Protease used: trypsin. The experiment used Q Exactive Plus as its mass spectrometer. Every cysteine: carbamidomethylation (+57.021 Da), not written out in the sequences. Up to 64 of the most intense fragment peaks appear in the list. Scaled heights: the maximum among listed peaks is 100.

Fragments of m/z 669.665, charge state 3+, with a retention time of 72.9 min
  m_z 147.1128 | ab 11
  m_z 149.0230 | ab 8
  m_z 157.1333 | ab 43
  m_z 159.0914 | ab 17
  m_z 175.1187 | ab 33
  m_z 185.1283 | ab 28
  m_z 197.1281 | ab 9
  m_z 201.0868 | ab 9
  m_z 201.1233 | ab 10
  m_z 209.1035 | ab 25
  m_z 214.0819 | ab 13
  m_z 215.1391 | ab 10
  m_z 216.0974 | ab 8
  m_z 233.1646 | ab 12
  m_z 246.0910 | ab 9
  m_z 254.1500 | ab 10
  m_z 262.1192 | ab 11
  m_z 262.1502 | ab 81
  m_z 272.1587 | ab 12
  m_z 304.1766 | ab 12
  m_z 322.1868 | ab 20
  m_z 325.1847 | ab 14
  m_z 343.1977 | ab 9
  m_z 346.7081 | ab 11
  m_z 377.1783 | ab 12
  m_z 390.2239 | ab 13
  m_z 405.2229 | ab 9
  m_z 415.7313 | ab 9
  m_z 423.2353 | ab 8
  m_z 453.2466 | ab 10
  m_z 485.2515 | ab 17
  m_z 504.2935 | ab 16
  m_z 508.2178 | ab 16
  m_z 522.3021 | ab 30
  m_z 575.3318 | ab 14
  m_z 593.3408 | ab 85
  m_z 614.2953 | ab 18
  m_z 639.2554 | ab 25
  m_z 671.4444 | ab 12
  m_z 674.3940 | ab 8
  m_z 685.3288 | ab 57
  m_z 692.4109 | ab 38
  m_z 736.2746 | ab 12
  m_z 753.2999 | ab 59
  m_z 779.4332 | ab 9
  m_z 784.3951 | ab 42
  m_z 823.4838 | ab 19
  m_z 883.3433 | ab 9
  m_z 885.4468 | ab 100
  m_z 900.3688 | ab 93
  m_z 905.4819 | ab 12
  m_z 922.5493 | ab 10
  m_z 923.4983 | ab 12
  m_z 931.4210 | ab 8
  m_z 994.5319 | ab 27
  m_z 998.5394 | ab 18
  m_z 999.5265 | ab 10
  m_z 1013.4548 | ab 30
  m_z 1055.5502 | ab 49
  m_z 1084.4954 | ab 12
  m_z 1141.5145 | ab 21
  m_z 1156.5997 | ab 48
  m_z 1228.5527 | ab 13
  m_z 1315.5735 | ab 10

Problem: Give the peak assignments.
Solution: int(AI-CO) = 157.1333; y(1) = 175.1187; int(AI) = 185.1283; int(IT-H2O) = 197.1281; int(TV) = 201.1233; b(2) = 209.1035; int(IT) = 215.1391; int(SGA) = 216.0974; int(NM) = 246.0910; int(TVA-H2O) = 254.1500; int(FN) = 262.1192; y(2) = 262.1502; int(TVA) = 272.1587; b(3)-H2O = 304.1766; b(3) = 322.1868; b(7)++ = 346.7081; y(3) = 377.1783; b(8)++ = 390.2239; b(4)-H2O = 405.2229; b(4) = 423.2353; b(10)-H2O++ = 453.2466; b(5)-H2O = 504.2935; y(4) = 508.2178; b(5) = 522.3021; b(6)-H2O = 575.3318; b(6) = 593.3408; y(5) = 639.2554; b(7)-H2O = 674.3940; b(7) = 692.4109; y(6)-NH3 = 736.2746; y(6) = 753.2999; b(8) = 779.4332; y(7)-NH3 = 883.3433; y(7) = 900.3688; b(10)-H2O = 905.4819; b(10) = 923.4983; b(11) = 994.5319; y(8) = 1013.4548; y(9) = 1084.4954; y(10) = 1141.5145; y(11) = 1228.5527; y(12) = 1315.5735

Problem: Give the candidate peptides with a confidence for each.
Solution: HAITVAVSSGALFNMMDSR
How sure: 0.99